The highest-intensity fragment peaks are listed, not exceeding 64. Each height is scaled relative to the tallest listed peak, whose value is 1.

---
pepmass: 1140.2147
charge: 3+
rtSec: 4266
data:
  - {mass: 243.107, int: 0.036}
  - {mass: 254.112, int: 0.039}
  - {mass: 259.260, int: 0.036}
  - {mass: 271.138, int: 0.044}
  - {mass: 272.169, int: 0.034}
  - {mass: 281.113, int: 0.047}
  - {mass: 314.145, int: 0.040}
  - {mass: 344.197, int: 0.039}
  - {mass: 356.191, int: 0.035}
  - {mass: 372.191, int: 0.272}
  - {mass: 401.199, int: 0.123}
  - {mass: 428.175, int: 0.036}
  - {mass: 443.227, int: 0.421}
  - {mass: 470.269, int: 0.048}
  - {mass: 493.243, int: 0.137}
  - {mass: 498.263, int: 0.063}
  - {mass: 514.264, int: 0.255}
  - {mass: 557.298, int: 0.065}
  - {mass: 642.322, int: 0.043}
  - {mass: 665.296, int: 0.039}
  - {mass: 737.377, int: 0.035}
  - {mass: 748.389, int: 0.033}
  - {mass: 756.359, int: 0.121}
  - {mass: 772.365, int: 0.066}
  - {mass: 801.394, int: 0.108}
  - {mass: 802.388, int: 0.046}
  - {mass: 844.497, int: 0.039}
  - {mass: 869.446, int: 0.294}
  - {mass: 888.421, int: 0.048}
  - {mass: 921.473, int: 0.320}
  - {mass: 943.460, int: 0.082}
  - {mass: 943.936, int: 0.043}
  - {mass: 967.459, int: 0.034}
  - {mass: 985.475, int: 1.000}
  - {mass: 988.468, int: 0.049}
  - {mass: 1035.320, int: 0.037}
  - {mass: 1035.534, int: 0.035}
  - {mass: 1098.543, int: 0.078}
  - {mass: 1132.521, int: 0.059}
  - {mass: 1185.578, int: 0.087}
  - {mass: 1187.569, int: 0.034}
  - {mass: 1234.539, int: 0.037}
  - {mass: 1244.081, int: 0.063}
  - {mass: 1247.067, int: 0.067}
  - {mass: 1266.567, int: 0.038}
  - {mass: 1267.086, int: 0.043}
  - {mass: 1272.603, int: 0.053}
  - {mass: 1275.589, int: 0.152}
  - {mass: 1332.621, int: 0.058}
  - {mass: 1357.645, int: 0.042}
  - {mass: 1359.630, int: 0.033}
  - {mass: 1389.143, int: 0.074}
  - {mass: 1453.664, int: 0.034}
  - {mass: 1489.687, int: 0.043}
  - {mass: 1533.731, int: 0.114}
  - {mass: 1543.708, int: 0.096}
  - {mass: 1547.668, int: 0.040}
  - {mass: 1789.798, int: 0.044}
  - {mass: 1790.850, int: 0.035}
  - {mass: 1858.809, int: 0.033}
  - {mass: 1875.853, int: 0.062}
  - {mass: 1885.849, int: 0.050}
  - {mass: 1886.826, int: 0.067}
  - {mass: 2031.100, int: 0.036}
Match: [Gln->pyro-Glu]-QFIAAQNLGPASGHGTPASSPSSSSLPSPM[Oxidation]SPTPR 0.99
PTMs: cyclisation to pyroglutamate on the N-terminus and oxidation on M30
Calculated mass: 3417.6259 Da
Error: -1.1 ppm
Backbone bonds with an ion: 19 of 34
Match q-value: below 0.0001
Neutral mass: 3417.622 Da
Labelled peaks:
int QN: 243.107
int AAQ: 271.138
y2: 272.169
int AQN: 314.145
a3: 344.197
y3-17: 356.191
b3: 372.191
y7^2+: 401.199
b4: 443.227
y4: 470.269
y9^2+: 493.243
b5: 514.264
y5: 557.298
b6: 642.322
b7: 756.359
y15^2+: 772.365
y7: 801.394
b8: 869.446
y8: 888.421
y9-64: 921.473
y19^2+: 943.460
y9-18: 967.459
y9: 985.475
y10: 1098.543
y11: 1185.578
y26^2+: 1247.067
y27-18^2+: 1266.567
y27-17^2+: 1267.086
y12: 1272.603
y27^2+: 1275.589
b14-18: 1357.645
y13: 1359.630
y29^2+: 1389.143
b16: 1533.731
y15: 1543.708
b20: 1875.853
y19: 1885.849

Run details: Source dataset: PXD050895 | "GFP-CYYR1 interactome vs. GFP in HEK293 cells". Origin (species): Homo sapiens. GFP-Trap pull-down from transfected HEK293 lysates, on-bead trypsin/LysC digestion, C18 StageTip desalting; nanoLC (50 cm C18, 91 min gradient) on Q Exactive HF-X, data-dependent top-20 HCD, label-free quantification. Conditions of this sample: strain: HEK293; material: cell lysate; extract: GFP-Trap affinity pull-down. Enzyme used for proteolysis: trypsin. Recorded with HCD fragmentation (instrument: Q Exactive HF-X).